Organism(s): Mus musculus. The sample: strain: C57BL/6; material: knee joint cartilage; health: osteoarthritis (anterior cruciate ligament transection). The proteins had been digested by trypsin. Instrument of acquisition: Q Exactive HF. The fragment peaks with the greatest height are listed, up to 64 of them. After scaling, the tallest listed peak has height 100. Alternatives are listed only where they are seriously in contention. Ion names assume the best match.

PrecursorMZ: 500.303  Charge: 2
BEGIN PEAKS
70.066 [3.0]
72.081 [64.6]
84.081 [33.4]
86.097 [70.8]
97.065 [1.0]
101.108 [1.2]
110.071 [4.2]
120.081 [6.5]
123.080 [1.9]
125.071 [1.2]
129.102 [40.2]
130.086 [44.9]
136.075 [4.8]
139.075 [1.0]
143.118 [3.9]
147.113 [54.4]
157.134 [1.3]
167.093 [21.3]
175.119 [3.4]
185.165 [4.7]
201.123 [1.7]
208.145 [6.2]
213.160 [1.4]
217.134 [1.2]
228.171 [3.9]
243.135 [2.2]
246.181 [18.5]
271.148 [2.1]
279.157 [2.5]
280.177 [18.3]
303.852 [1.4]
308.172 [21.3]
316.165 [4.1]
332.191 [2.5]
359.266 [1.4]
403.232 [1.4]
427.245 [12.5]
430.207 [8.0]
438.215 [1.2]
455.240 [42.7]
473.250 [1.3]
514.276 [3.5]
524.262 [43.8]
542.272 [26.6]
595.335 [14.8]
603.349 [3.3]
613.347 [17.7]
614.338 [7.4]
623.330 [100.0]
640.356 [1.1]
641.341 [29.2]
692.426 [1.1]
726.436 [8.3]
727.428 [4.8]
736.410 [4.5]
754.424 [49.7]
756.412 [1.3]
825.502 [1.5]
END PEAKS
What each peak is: {"y1": 147.113, "y2": 246.181, "y3": 359.266, "b2": 308.172, "b3": 455.240, "b4": 542.272, "b5": 641.341, "b6": 754.424, "b7++": 427.245, "y1-H2O": 129.102, "y1-NH3": 130.086, "y2-H2O": 228.171, "b4-H2O": 524.262, "b5-H2O": 623.330, "b6-H2O": 736.410, "a1": 167.093, "a2": 280.177, "a4": 514.276, "a5": 613.347, "int VL-CO": 185.165, "int VL": 213.160, "imm(V)": 72.081, "imm(K-NH3)": 84.081, "imm(L/I)": 86.097, "imm(K)": 101.108, "imm(H)": 110.071, "imm(F)": 120.081}
Sequence: [Carbamidomethyl]-HLFSVLVK 75%; else none of these 25%